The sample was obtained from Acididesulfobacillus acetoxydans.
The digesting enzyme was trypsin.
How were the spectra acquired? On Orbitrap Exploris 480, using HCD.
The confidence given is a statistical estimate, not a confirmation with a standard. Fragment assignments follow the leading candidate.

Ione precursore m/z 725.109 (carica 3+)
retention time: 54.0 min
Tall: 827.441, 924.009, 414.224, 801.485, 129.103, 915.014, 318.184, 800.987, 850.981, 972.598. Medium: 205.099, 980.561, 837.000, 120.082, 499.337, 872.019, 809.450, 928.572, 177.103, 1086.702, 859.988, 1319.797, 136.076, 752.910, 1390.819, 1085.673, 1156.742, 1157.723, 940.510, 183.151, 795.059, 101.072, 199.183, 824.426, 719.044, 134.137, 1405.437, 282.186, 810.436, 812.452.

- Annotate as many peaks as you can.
  801.485 [y15 2+ iso1], 129.103 [y1-H2O], 318.184 [b3], 800.987 [y15 2+], 972.598 [y9], 205.099 [b2], 120.082 [imm(F)], 499.337 [y4], 872.019 [y17 2+], 928.572 [y18 2+], 177.103 [a2], 1319.797 [y12], 136.076 [imm(Y)], 1390.819 [y13], 1085.673 [y10], 1156.742 [y11]

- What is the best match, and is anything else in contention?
  GFLLAAPLAYALGLGFVPVRK
Reliability: 0.99

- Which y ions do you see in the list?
  y4, y9, y10, y11, y12, y13, y15, y17 and y18.

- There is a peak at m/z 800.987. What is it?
  Identity of m/z 800.987: y15 2+ - the last 15 residues (PLAYALGLGFVPVRK), charge 2+.

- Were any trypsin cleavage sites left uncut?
  Missed cleavage count: 1; located after R20.

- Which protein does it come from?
  Adenine phosphoribosyltransferase (apt, A0A8S0XBW3), residues 59 to 79.